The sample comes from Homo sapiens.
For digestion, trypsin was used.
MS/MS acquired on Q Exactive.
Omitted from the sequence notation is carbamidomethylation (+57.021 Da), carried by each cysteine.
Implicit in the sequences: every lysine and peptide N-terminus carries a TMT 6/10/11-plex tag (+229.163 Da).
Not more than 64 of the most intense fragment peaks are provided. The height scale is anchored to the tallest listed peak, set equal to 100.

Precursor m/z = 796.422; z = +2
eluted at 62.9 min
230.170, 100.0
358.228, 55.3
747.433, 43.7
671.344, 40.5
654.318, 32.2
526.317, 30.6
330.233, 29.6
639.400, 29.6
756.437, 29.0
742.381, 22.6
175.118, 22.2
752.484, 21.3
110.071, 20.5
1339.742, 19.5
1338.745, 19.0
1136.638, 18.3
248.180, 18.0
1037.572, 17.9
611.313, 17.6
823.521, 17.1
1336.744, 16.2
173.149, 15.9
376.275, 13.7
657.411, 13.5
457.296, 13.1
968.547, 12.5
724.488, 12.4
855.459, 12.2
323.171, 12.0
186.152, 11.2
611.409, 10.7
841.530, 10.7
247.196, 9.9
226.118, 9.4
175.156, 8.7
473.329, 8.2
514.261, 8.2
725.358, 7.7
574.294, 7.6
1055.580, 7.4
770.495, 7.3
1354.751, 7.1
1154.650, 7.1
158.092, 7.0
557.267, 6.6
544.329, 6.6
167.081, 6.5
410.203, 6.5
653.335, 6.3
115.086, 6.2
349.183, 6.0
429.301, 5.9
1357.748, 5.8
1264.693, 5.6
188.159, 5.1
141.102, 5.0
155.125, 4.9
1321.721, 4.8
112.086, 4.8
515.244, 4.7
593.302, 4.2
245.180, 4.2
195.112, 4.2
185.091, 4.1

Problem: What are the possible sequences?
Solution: QVS[+79.9663]LIAPPQSSR
Estimated probability: 99%

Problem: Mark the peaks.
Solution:
y1+: 175.118
y3+: 349.183
y5+: 574.294
y6+: 671.344
y7+: 742.381
y8+: 855.459
y9+: 968.547
b1+: 358.228
b2+: 457.296
y1-NH3+: 158.092
y5-NH3+: 557.267
y6-H2O+: 653.335
y6-NH3+: 654.318
y7-NH3+: 725.358
y10-H3PO4+: 1037.572
y11-H3PO4+: 1136.638
b3-H3PO4+: 526.317
b4-H3PO4+: 639.400
b5-H3PO4+: 752.484
b6-H3PO4+: 823.521
a1+: 330.233
a2+: 429.301
precursor-H3PO4++: 747.433
internal-PP: 195.112
internal-PQ: 226.118
internal-PPQ: 323.171
internal-PPQS: 410.203
imm. R-NH3: 112.086
cleaved tag: 230.170

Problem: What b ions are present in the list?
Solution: b1 and b2.